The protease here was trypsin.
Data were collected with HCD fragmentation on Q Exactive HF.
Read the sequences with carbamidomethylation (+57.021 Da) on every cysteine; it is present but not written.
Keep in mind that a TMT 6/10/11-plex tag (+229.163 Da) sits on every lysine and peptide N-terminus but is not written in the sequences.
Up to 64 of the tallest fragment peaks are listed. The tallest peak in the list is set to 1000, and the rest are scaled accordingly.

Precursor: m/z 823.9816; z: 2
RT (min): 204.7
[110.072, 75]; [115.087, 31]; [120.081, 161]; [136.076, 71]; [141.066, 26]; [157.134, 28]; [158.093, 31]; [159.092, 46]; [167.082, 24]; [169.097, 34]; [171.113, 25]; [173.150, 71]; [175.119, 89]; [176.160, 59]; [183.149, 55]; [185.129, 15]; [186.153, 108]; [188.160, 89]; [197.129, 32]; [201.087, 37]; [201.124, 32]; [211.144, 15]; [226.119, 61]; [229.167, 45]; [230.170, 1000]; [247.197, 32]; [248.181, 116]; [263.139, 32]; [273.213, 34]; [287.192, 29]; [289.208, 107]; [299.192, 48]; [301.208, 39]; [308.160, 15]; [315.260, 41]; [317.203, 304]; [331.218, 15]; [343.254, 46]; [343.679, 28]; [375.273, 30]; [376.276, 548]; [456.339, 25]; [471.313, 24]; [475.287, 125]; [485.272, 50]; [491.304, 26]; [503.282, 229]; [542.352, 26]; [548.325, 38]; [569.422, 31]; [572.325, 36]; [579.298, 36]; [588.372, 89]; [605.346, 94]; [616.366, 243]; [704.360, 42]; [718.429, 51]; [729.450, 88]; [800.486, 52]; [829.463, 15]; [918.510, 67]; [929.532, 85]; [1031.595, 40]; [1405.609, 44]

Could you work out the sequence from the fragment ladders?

The 2+ precursor at m/z 823.9816 corresponds to a neutral mass of 1645.949 Da.

The y series is read from the C-terminus and starts from water plus a proton (19.018):
y1 376.276: +357.258 = K(+229.16)
y2 491.304: +115.028 = D
y3 548.325: +57.021 = G
y4 605.346: +57.021 = G
y5 718.429: +113.083 = L/I
y7 918.510: +200.081 = possibly A + E (order not shown)
y8 1031.595: +113.085 = L/I
From the end of the y ladder to the whole peptide (MH+): 615.36 = a gap, left open

b series, read from the N-terminus, beginning at a proton (1.007):
b1 317.203: +316.196 = S with the terminal +229.16
b2 503.282: +186.079 = W
b3 616.366: +113.084 = L/I
b4 729.450: +113.084 = L/I
b5 800.486: +71.036 = A
b6 929.532: +129.046 = E

Record: peptide SWLLAELGGDK, matched; mass 1645.945 Da, calculated. The ladders do not distinguish L from I.

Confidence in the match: 0.99
Fragment matches: int LA-CO (157.134) | imm. W (159.092) | int LG (171.113) | int LA (185.129) | int AE (201.087) | whole tag (230.170) | a1 (289.208) | b1 (317.203) | y1 (376.276) | a2 (475.287) | b2-H2O (485.272) | y2 (491.304) | b2 (503.282) | y3 (548.325) | a3 (588.372) | y4 (605.346) | b3 (616.366) | y5 (718.429) | b4 (729.450) | b5 (800.486) | y6-H2O (829.463) | y7 (918.510) | b6 (929.532) | y8 (1031.595)